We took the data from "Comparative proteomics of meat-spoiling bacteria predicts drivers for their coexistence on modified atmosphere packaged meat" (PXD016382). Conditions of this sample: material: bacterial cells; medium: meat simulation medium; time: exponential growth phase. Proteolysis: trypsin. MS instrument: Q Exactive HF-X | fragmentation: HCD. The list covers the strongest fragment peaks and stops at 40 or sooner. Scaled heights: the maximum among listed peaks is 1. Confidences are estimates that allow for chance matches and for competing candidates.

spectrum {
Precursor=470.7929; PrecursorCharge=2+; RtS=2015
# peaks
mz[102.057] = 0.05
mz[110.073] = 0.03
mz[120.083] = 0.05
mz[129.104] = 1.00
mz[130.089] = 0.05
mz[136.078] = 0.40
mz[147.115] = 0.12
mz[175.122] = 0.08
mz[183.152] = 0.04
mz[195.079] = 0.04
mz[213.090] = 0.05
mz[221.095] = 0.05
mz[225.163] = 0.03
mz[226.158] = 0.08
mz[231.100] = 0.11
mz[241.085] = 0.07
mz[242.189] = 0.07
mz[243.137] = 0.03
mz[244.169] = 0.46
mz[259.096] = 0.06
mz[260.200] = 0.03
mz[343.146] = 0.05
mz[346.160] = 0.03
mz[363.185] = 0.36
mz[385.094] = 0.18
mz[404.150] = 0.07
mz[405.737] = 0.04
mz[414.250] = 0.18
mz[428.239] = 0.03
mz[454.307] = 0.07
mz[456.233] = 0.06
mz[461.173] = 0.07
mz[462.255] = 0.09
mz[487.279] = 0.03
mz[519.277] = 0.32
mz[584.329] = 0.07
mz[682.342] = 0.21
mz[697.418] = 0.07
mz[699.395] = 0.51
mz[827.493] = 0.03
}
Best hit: LKGGMPIPK
Match confidence: 99%
Modifications: none | Chemical formula: C43H77N11O10S | Theoretical neutral mass: 939.5576 Da | Error: +14.5 ppm | Matched intensity: 53% | Bond coverage: 6 of 8 | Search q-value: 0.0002 | Protein match: Endonuclease MutS2 (mutS2, A0AAW9JPK1) | Position in protein: 59-67
Peaks accounted for: [(129.10, "y1-H2O"), (130.09, "y1-NH3"), (147.12, "y1"), (225.16, "b2-NH3"), (226.16, "y2-H2O"), (242.19, "b2"), (244.17, "y2"), (343.15, "int. GGMP"), (405.74, "y8-NH3 2+"), (414.25, "y8 2+"), (454.31, "y4"), (487.28, "b5"), (584.33, "b6"), (697.42, "b7"), (699.40, "y7"), (827.49, "y8")]
Further peaks fit a co-eluting peptide: EEYGVGMR (2+), giving y1 175.12, b2 259.10, y3 363.19, y4 462.26, y5 519.28, y6 682.34